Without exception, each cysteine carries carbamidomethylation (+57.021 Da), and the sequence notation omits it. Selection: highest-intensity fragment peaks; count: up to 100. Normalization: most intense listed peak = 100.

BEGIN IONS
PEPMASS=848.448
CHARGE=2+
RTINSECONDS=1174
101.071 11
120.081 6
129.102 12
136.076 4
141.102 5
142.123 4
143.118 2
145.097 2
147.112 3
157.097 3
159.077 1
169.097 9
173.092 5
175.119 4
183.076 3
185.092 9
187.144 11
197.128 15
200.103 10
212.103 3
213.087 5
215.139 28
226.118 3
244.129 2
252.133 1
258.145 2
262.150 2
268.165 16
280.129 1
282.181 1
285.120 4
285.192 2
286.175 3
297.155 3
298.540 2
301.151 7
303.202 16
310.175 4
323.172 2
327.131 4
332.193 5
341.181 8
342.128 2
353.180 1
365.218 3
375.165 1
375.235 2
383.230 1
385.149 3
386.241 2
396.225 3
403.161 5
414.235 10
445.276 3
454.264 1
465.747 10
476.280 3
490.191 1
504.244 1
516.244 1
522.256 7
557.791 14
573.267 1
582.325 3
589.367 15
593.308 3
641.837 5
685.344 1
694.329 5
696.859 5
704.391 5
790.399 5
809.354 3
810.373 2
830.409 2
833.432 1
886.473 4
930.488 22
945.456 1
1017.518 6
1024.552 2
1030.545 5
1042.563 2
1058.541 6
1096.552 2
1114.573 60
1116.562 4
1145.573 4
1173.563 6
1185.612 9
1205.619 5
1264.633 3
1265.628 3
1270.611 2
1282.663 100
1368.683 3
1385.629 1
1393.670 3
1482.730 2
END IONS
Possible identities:
  LTAQPAPSPEDLTLSR - 99%
Formula: C73H122N20O26
Calculated mass: 1694.8839 Da
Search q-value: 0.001
Neutral mass: 1694.881 Da
Identified fragments:
| m/z | ion |
|---|---|
| 101.071 | imm(Q) |
| 141.102 | int PA-28 |
| 145.097 | int TA-28 |
| 157.097 | int PS-28 |
| 169.097 | int PA |
| 173.092 | int TA |
| 175.119 | y1 |
| 185.092 | int PS |
| 187.144 | a2 |
| 197.128 | b2-18 |
| 200.103 | int AQ |
| 215.139 | b2 |
| 226.118 | int QP |
| 262.150 | y2 |
| 268.165 | b3-18 |
| 286.175 | b3 |
| 297.155 | int AQP |
| 301.151 | int TAQ |
| 342.128 | int PED |
| 353.180 | int PAPS |
| 375.235 | y3 |
| 386.241 | a4 |
| 396.225 | b4-18 |
| 414.235 | b4 |
| 465.747 | y8^2 |
| 476.280 | y4 |
| 557.791 | y10^2 |
| 582.325 | b6 |
| 589.367 | y5 |
| 593.308 | y11^2 |
| 641.837 | y12^2 |
| 696.859 | y13-18^2 |
| 704.391 | y6 |
| 833.432 | y7 |
| 930.488 | y8 |
| 1017.518 | y9 |
| 1096.552 | y10-18 |
| 1114.573 | y10 |
| 1185.612 | y11 |
| 1265.628 | y12-17 |
| 1282.663 | y12 |

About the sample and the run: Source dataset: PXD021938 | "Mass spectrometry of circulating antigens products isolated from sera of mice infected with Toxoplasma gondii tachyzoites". The protein sample was treated with trypsin for digestion. Measured on Q Exactive HF.